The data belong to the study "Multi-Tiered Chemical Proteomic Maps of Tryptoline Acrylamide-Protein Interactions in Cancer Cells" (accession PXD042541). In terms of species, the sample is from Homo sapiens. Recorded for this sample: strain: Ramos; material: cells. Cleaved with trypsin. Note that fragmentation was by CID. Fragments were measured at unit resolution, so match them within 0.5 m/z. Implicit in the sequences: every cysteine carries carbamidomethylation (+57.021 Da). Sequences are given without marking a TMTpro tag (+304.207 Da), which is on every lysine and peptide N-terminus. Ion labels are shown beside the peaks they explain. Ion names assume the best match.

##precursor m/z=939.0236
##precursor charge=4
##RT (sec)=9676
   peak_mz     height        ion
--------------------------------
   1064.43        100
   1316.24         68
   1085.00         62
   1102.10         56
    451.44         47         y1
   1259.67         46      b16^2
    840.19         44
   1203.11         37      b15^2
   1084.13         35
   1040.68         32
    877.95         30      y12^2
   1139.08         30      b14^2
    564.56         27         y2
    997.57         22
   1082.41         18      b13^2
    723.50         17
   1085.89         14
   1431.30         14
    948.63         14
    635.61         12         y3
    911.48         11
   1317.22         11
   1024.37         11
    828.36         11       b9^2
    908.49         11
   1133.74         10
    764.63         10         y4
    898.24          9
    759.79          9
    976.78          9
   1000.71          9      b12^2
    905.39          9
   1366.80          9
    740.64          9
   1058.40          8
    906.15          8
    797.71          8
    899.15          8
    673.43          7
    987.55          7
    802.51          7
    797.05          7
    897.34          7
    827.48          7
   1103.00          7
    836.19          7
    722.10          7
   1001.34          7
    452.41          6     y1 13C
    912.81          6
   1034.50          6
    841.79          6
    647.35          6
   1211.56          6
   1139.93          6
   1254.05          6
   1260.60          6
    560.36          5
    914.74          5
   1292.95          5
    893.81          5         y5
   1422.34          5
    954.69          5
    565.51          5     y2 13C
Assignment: ALESIKEFQSEEYLQIITEEEALK (probable)
Modified residues: only the fixed ones; Calculated mass: 3752.0593 Da; Precursor error: +1.6 ppm; Share of listed intensity explained: 28%; Cleavages seen: 11 of 23; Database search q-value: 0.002; Protein: DNA topoisomerase 2-binding protein 1 (TOPBP1, Q92547); Location: 26-49; Neutral mass: 3752.065 Da; Residues whose order the peaks leave open: A1-Q9, S10-E12, I17-E19